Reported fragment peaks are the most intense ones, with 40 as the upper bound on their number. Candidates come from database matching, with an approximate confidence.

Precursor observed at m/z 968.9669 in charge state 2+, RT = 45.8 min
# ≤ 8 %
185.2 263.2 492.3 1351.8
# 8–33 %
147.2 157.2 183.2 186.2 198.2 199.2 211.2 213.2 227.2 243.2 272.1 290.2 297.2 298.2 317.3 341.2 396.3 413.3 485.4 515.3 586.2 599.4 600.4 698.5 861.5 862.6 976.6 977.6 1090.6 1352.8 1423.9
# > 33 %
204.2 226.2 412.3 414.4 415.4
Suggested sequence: SSDPQADFLDYVNAPIGK, probability 0.99
Modifications: none | Chemical formula: C86H129N21O30 | Calculated mass: 1935.9214 Da | Precursor mass error: -1.1 ppm | Intensity explained: 47% | Bonds covered: 11 of 17 | Precursor neutral mass: 1935.919 Da
Peak annotations: 147.2 -> y1 or a2; 157.2 -> b2-H2O; 186.2 -> y2-H2O; 204.2 -> y2; 272.1 -> b3-H2O; 290.2 -> b3; 317.3 -> y3; 396.3 -> y4-H2O; 414.4 -> y4; 485.4 -> y5; 515.3 -> b5; 586.2 -> b6; 599.4 -> y6; 698.5 -> y7; 861.5 -> y8; 976.6 -> y9; 1351.8 -> y12

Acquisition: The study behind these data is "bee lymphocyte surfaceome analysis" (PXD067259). The sample was sourced from Apis mellifera. Proteins were digested with trypsin. Spectra were recorded on Orbitrap Exploris 240 using HCD fragmentation. Low-resolution MS/MS; allow 0.5 m/z on fragment masses.